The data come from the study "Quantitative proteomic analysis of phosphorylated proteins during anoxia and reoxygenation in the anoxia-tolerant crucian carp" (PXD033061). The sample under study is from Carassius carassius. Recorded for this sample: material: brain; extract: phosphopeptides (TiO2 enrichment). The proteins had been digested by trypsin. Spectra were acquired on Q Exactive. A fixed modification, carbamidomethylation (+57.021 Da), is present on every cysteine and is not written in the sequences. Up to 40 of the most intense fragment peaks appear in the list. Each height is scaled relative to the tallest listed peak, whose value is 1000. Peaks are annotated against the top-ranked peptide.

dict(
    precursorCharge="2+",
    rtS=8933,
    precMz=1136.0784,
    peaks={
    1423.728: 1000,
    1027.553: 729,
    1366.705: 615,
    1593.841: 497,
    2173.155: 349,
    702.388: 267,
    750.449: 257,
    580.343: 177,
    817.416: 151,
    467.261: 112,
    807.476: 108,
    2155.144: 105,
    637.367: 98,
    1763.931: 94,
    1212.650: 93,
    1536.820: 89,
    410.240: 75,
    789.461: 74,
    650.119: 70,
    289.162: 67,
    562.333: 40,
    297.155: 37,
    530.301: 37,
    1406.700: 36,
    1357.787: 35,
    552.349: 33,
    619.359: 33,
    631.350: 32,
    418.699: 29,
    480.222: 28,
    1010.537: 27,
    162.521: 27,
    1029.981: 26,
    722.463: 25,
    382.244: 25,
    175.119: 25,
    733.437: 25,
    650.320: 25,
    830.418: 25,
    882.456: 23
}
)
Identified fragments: 175.12 (y1 +R), 289.16 (y2 +N), 530.30 (y4 +QL), 631.35 (y5 +T), 702.39 (y6 +A), 817.42 (y7 +D), 1027.55 (y9 +PI), 1366.71 (y13), 1423.73 (y14 +G), 1536.82 (y15 +L), 1593.84 (y16 +G), 1763.93 (y18 +GL), 1406.70 (y14-NH3), 297.16 (b4-H3PO4), 410.24 (b5-H3PO4), 467.26 (b6-H3PO4), 580.34 (b7-H3PO4), 637.37 (b8-H3PO4), 750.45 (b9-H3PO4), 830.42 (b9-H2O), 807.48 (b10-H3PO4)
Top candidate: GLS(ph)GIGLGLGPGGQPIDATQLNR 0.99
Elemental formula: C94H160N29O34P
Precursor mass error: +0.1 ppm
Backbone bonds with an ion: 12 of 22
Stretches of unproven order: G1-I5, G6-L7, P11-Q14, P15-I16, Q20-L21